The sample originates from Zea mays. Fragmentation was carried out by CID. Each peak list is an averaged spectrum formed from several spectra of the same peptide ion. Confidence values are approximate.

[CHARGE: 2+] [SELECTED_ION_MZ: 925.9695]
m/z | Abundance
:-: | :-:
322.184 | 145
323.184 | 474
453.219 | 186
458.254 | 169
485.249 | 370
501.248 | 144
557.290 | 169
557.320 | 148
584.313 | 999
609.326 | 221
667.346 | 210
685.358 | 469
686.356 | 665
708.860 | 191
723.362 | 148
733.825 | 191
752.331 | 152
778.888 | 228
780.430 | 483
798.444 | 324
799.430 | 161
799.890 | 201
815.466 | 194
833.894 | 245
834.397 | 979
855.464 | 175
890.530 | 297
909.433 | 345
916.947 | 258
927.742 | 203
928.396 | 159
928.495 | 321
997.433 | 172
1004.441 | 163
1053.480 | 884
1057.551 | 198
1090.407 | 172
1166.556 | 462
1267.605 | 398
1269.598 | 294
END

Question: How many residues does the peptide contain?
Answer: 17 residues.

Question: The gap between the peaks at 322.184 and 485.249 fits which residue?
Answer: Taking the difference yields 163.065, in agreement with tyrosine (Y), residue mass 163.063.

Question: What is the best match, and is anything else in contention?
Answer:
1. LAHYVTIGSEC(cam)TTSLAK [99%]

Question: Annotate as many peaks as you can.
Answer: 322.184 b3, 485.249 b4, 501.248 internal-HYVT, 584.313 b5, 667.346 b6-H2O, 685.358 b6, 780.430 b7-H2O, 798.444 b7, 833.894 y15^2+, 855.464 b8, 909.433 y8, 916.947 precursor-H2O^2+, 1053.480 y10, 1166.556 y11, 1267.605 y12

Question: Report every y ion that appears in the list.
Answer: y8, y10, y11, y12 and y15.